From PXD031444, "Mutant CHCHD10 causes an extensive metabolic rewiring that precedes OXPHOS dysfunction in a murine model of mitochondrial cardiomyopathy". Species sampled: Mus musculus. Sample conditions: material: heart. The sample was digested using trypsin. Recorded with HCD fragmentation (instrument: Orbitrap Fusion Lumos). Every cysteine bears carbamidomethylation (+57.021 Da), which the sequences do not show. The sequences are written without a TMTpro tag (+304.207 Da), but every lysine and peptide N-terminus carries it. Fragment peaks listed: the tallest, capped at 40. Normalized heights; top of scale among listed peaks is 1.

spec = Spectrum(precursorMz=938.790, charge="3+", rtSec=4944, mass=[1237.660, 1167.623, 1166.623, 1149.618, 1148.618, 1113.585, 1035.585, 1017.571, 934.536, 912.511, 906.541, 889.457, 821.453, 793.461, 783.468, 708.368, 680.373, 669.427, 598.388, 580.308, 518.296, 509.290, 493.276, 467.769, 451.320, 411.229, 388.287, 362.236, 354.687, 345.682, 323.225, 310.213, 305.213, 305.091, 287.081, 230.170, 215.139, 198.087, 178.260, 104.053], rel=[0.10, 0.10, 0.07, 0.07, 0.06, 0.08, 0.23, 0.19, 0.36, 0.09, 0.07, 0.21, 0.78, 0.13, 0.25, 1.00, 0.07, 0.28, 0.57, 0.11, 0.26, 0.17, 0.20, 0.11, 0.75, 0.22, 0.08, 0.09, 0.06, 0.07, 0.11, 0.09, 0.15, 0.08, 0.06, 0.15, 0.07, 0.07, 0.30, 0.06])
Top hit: GMSQLITMACGSCSNENAFK
Probability correct: 0.99
Mods: only the fixed ones; Calculated monoisotopic mass: 2813.3466 Da; Protein match: 4-aminobutyrate aminotransferase, mitochondrial (Abat, P61922); Protein positions: 154-173; Organism: Mus musculus; Measured neutral mass: 2813.348 Da; Order not shown by the fragments: C10-C13, S14-N15
Explained peaks:
mz,ion
451.320,y1 +K
598.388,y2 +F
669.427,y3 +A
783.468,y4 +N
912.511,y5 +E
1113.585,y7 +SN
362.236,b1 +G
493.276,b2 +M
580.308,b3 +S
708.368,b4 +Q
821.453,b5 +L
934.536,b6 +I
1035.585,b7 +T
1166.623,b8 +M
1237.660,b9 +A
1017.571,b7-H2O
1148.618,b8-H2O
680.373,a4
793.461,a5
906.541,a6
215.139,internal IT
287.081,internal CGS-H2O
305.091,internal CGS
104.053,immonium M
305.213,tag ion
1149.618,b8-H2O isotope